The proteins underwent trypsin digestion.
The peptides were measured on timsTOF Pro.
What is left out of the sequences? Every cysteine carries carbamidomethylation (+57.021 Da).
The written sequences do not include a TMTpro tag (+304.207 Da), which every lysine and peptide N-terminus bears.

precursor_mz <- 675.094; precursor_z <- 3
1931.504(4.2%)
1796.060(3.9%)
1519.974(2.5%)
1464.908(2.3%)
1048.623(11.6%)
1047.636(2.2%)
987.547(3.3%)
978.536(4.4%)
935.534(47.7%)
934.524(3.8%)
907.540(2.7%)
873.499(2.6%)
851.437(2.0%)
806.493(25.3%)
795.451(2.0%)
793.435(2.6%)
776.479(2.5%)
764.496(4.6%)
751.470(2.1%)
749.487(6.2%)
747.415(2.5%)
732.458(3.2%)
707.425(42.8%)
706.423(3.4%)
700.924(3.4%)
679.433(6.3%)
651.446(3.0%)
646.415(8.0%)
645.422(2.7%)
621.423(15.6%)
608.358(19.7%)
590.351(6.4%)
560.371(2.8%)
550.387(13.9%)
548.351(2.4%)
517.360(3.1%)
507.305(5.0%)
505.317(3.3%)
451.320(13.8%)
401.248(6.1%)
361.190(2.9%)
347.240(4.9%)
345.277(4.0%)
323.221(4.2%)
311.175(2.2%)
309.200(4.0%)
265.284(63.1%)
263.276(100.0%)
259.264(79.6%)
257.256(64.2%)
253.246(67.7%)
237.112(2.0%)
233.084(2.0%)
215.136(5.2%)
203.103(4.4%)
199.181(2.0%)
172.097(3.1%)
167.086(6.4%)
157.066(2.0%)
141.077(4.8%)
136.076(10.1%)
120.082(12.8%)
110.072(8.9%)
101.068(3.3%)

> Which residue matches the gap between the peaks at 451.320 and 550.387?
It works out to 99.067, which fits valine (V) (residue mass 99.068).

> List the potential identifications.
TTTVVEIILQAVK
Certainty: 0.99
Also possible: -

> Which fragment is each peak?
- 451.320: y1 +K
- 550.387: y2 +V
- 621.423: y3 +A
- 749.487: y4 +Q
- 507.305: b2 +TT
- 608.358: b3 +T
- 707.425: b4 +V
- 806.493: b5 +V
- 935.534: b6 +E
- 1048.623: b7 +I
- 732.458: y4-NH3
- 590.351: b3-H2O
- 679.433: a4
- 907.540: a6

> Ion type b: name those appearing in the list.
b2, b3, b4, b5, b6 and b7.